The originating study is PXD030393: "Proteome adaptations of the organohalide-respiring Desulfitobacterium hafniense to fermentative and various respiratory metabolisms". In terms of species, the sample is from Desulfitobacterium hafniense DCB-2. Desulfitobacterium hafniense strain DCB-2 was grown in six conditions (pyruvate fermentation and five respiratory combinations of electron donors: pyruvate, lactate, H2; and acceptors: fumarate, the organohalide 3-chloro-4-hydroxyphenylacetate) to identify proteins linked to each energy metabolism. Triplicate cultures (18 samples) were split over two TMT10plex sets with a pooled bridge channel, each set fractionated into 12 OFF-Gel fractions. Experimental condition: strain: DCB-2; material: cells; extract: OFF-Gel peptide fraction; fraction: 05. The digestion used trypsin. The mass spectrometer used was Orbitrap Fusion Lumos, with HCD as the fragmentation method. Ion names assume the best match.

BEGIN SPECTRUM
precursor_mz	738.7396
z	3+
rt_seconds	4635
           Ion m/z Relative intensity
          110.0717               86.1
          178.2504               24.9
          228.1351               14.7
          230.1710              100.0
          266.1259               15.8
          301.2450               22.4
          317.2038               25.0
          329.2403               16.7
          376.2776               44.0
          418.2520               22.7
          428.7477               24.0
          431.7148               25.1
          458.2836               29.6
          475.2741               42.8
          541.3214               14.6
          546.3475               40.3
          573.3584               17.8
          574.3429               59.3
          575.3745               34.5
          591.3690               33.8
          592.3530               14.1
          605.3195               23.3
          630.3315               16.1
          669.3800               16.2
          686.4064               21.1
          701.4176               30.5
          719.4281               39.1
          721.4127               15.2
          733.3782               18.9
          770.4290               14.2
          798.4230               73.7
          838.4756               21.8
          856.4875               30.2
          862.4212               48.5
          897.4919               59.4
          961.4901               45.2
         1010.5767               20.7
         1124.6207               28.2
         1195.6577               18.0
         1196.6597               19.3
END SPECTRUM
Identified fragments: none
Match: unidentified